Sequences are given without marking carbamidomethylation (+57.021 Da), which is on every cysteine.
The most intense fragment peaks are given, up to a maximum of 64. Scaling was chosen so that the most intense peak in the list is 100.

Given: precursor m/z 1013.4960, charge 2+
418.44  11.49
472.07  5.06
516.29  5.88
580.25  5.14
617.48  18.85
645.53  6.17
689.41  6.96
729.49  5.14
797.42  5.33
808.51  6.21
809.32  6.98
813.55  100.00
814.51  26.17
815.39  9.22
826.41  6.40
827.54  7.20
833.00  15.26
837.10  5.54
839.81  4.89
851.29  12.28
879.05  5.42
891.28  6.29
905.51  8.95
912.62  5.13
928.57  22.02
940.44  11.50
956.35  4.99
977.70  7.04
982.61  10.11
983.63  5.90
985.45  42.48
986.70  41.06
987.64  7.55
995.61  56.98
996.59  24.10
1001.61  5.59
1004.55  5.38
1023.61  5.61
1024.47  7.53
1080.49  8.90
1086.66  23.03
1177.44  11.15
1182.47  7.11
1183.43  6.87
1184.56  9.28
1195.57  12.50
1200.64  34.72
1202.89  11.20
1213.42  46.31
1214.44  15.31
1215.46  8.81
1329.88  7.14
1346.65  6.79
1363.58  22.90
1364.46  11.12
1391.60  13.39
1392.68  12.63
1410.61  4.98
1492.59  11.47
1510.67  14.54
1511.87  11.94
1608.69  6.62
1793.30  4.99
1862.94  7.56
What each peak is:
y4+: 418.44
y6+ +AQ: 617.48
y8+ +PV: 813.55
y9+ +D: 928.57
y10+ +G: 985.45
y11+ +T: 1086.66
y12+ +N: 1200.64
y13+ +Y: 1363.58
y14+ +F: 1510.67
b5+: 516.29
b7+ +FY: 826.41
b8+ +N: 940.44
b11+ +TGD: 1213.42
b15+: 1608.69
y13-NH3+: 1346.65
y17-H2O++: 905.51
b7-H2O+: 808.51
b9-H2O+: 1023.61
b9-NH3+: 1024.47
b10-H2O+: 1080.49
b11-H2O+: 1195.57
b13-H2O+: 1391.60
b18-NH3+: 1862.94
a8+: 912.62
prec-H2O++: 1004.55
y8+ iso1: 814.51
b11+ iso1: 1214.44
y13+ iso1: 1364.46
Plausible peptides:
* TPTSEFYNTGDPVAQSIAK (near certain)
PTMs: none
Theoretical neutral mass: 2024.9691 Da
Intensity explained: 57%
Bond coverage: 9 of 18
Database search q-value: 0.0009
Protein: Uncharacterized protein (M408DRAFT_308414, A0A0C2WQJ8)
Location: 488-506
Neutral mass: 2024.977 Da

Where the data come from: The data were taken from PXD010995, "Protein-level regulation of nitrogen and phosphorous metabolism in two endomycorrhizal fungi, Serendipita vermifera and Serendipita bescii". Sample: Serendipita vermifera MAFF 305830. Conditions of this sample: method: 2D LC-MS/MS, LTQ Orbitrap. Protein cleavage by trypsin. Fragment masses are of low resolution, good to about 0.5 m/z.